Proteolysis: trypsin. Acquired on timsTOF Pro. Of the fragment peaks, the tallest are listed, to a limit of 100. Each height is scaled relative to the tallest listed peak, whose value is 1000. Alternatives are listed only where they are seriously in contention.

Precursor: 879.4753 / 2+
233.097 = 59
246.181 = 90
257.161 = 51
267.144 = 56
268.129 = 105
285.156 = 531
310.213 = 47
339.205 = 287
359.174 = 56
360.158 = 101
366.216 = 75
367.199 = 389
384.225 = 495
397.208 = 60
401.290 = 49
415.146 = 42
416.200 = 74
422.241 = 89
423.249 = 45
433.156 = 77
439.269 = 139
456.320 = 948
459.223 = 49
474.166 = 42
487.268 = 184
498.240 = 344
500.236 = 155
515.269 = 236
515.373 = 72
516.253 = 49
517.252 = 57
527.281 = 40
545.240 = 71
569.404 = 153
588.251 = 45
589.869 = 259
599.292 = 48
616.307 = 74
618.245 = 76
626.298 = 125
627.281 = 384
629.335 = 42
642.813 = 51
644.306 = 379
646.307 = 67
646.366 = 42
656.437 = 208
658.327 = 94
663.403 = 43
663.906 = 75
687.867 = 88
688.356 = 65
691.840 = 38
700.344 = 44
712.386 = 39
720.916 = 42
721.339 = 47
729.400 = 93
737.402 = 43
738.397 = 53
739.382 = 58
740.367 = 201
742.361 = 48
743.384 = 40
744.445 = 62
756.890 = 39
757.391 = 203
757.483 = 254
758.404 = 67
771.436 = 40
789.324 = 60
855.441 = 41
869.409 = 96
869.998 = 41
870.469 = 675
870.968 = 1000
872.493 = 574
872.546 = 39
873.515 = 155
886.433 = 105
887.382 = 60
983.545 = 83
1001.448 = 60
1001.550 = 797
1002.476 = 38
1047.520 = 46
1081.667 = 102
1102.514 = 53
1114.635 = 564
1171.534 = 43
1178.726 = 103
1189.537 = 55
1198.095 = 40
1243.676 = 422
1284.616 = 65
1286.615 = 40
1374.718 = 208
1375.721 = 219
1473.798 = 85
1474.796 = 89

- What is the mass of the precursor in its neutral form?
  Taking the proton mass 1.00728 off the m/z and then multiplying by 2 gives 1756.936 Da.

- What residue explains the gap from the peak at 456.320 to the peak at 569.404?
  Difference 113.084, in line with leucine or isoleucine (L/I) (residue mass 113.084).

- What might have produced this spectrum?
  QGVVMEIEDTSLPLVK
Certainty: high, 99%

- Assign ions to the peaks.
  246.181 -> y2 | 257.161 -> a3 | 267.144 -> b3-H2O | 268.129 -> b3-NH3 | 285.156 -> b3 | 310.213 -> internal PLV | 360.158 -> internal VME | 366.216 -> b4-H2O | 367.199 -> b4-NH3 | 384.225 -> b4 | 433.156 -> internal EDTS | 456.320 -> y4 | 487.268 -> a5 | 498.240 -> b5-NH3 | 515.269 -> b5 | 569.404 -> y5 | 626.298 -> b6-H2O | 627.281 -> b6-NH3 | 644.306 -> b6 | 656.437 -> y6 | 687.867 -> y12²⁺ | 729.400 -> a7 | 737.402 -> y13²⁺ | 739.382 -> b7-H2O | 740.367 -> b7-NH3 | 757.391 -> b7 | 757.483 -> y7 | 869.409 -> b8-NH3 | 870.469 -> prec-H2O²⁺ | 870.968 -> prec-NH3²⁺ | 886.433 -> b8 | 983.545 -> y9-H2O | 1001.448 -> b9 | 1001.550 -> y9 | 1102.514 -> b10 | 1114.635 -> y10 | 1171.534 -> b11-H2O | 1189.537 -> b11 | 1243.676 -> y11 | 1284.616 -> b12-H2O | 1374.718 -> y12 | 1375.721 -> y12 M+1 | 1473.798 -> y13 | 1474.796 -> y13 M+1

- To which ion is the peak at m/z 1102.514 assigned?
  m/z 1102.514 is b10: the first 10 residues (QGVVMEIEDT), charge 1+.